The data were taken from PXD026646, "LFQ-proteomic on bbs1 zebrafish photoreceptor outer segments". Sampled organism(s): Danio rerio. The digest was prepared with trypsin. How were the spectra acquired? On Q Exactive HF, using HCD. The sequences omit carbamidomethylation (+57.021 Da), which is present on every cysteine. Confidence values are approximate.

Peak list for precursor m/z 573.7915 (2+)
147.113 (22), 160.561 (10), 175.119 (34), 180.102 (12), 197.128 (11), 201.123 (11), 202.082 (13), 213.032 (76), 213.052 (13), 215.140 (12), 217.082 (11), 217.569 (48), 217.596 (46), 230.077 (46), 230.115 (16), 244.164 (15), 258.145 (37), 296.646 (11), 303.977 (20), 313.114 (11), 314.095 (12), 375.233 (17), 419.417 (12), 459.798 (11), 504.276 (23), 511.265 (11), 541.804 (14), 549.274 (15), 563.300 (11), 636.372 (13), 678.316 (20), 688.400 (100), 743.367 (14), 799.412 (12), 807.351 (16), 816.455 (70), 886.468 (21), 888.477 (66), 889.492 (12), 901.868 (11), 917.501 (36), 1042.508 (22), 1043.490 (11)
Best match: NDTQIAESIR
ID confidence: firm, 99%
Next best: none in contention
Chemical formula: C46H79N15O19; Calculated mass: 1145.5677 Da; Error: +0.7 ppm; Intensity explained: 37%; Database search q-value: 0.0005; Protein match: Protein SCO2 homolog, mitochondrial (sco2, Q5RH02); Residues: 258-267; Protein's organism: Danio rerio; Measured neutral mass: 1145.568 Da; Residues the ladder does not order: N1-D2, I5-A6, S8-I9
Annotated peaks: 175.119 [y_1], 202.082 [a_2], 213.052 [b_2-NH3], 230.077 [b_2], 313.114 [b_3-H2O], 314.095 [b_3-NH3], 375.233 [y_3], 504.276 [y_4], 688.400 [y_6], 816.455 [y_7], 917.501 [y_8]